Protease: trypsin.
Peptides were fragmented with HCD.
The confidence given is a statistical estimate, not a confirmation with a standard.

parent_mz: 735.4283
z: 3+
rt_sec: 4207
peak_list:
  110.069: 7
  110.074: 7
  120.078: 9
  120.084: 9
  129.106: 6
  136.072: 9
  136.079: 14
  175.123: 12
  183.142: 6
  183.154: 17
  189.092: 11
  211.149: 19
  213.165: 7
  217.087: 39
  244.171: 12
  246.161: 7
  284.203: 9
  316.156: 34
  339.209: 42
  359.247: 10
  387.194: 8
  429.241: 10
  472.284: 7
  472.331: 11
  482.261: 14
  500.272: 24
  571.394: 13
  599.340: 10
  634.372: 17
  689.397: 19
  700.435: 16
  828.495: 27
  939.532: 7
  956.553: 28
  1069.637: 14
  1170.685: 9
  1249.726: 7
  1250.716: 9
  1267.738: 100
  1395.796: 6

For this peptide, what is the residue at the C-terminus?
Arginine, symbol R.

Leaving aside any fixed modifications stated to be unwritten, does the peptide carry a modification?
None.

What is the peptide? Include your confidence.
1. SEVLAVPLQPTLQQEVILAR - almost certain, 99%

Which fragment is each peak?
482.261 (b_5-H2O), 500.272 (b_5), 571.394 (y_5), 599.340 (b_6), 634.372 (y_11^2), 689.397 (y_12-H2O^2), 700.435 (y_6), 828.495 (y_7), 939.532 (y_8-NH3), 956.553 (y_8), 1069.637 (y_9), 1170.685 (y_10), 1249.726 (y_11-H2O), 1250.716 (y_11-NH3), 1267.738 (y_11), 1395.796 (y_12)